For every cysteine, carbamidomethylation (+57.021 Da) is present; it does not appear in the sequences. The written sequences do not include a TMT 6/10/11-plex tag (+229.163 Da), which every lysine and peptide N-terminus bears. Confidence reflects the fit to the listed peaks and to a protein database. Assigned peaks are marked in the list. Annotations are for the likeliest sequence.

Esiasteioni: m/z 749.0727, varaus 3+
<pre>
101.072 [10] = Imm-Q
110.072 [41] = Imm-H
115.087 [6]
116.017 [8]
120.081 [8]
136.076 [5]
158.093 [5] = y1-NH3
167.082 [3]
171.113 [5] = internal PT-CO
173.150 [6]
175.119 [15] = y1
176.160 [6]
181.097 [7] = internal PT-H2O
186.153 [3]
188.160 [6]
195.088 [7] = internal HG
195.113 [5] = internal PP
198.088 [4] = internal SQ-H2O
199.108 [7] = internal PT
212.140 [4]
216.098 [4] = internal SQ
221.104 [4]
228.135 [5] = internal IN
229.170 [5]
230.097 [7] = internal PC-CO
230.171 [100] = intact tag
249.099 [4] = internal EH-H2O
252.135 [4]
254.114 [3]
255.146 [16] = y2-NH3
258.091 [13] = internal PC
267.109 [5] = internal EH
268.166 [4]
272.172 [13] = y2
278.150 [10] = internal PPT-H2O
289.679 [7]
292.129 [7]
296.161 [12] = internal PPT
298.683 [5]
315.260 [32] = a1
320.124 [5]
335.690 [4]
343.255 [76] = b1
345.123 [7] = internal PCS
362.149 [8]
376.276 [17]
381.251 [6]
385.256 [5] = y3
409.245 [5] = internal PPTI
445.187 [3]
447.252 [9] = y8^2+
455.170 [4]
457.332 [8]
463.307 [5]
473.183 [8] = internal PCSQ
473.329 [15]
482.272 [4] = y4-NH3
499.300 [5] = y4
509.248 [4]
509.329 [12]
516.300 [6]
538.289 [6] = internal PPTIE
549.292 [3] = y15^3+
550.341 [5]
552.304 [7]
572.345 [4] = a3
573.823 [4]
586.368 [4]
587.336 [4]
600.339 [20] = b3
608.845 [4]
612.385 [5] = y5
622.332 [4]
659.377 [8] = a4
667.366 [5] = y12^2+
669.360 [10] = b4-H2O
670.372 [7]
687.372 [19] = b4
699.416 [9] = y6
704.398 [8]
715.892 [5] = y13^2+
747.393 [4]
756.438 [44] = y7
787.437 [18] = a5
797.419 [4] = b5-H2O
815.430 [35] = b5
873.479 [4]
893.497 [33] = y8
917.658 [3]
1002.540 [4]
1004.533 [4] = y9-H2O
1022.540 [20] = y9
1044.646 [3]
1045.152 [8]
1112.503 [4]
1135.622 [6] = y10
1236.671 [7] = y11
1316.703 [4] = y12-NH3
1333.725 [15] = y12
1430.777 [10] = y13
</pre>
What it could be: {"IPCSQPPTIEHGSINLPR": "99%"}
Modified residues: only the fixed ones; Formula: C95[13C]4H162N27[15N]O29S; Error: +3.3 ppm; Share of listed intensity explained: 74%; Bonds covered: 16 of 17; Source protein: Complement factor H (Cfh, P06909); Location: 865-882; Organism: Mus musculus; Precursor neutral mass: 2244.196 Da

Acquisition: Sample origin: Mus musculus. Sample conditions: material: skeletal muscle. The enzyme used for digestion was trypsin. The instrument used was Q Exactive HF.